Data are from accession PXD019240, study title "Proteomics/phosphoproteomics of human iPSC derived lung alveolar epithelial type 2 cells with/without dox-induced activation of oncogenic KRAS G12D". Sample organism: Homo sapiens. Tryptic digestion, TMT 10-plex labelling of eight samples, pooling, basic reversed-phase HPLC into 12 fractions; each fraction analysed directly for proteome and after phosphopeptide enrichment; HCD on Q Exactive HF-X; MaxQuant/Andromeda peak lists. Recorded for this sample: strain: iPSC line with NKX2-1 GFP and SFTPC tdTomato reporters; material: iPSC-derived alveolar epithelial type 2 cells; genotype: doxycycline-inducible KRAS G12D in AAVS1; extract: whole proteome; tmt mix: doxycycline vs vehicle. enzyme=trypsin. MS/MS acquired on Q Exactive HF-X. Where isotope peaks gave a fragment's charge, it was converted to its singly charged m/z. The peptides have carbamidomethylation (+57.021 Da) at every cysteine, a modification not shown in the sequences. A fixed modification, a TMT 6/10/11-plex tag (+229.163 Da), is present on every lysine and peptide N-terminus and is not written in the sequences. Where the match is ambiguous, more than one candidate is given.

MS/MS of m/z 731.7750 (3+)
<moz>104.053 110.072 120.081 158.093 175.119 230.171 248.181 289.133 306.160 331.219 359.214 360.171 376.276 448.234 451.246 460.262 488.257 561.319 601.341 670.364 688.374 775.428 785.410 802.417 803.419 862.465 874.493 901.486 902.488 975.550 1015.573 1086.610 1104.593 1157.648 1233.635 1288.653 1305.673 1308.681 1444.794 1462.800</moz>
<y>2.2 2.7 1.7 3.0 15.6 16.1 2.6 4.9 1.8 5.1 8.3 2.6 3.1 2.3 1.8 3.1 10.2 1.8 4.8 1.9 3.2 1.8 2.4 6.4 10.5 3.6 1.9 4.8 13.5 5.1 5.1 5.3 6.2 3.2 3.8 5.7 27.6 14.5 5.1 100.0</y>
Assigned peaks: 175.119 y_1, 306.160 y_2, 448.234 y_4, 601.341 b_3, 158.093 y_1-17, 289.133 y_2-17, 360.171 y_3-17, 104.053 immonium M, 230.171 intact tag
Rank 1: LEEKTNKITAAMR as its M+1 isotope
Confidence: strong, 85%
Alternative assignments: none of these [very weak, 15%]
Theoretical neutral mass: 2191.2967 Da
Intensity explained: 16%
Cleavages seen: 4 of 12
Precursor neutral mass: 2192.303 Da (M+1 peak)
Order taken from the database: L1-E3, K4-T9